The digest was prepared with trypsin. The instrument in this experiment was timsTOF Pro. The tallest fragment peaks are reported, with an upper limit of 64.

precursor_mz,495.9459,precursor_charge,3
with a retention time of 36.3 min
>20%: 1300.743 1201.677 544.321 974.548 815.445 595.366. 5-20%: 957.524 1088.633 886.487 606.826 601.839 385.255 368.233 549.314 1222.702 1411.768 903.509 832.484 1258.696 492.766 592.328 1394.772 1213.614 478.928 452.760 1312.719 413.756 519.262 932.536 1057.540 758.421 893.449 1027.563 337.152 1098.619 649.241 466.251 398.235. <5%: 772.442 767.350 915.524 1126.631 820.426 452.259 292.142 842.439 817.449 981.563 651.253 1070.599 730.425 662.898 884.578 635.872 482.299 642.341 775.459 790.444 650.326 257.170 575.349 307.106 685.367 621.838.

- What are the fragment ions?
  y3 at 385.255 | y6 at 775.459 | y7 at 832.484 | y8 at 903.509 | y8^2 at 452.259 | y9 at 974.548 | y10^2 at 544.321 | y11 at 1201.677 | y12 at 1300.743 | y3-NH3 at 368.233 | y5-NH3 at 595.366 | y6-NH3 at 758.421 | y7-NH3 at 815.445 | y8-NH3 at 886.487 | y9-NH3 at 957.524 | y10-NH3 at 1070.599 | y13-NH3 at 1411.768

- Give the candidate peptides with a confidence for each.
  - GQVNLAAGYARPIR 0.99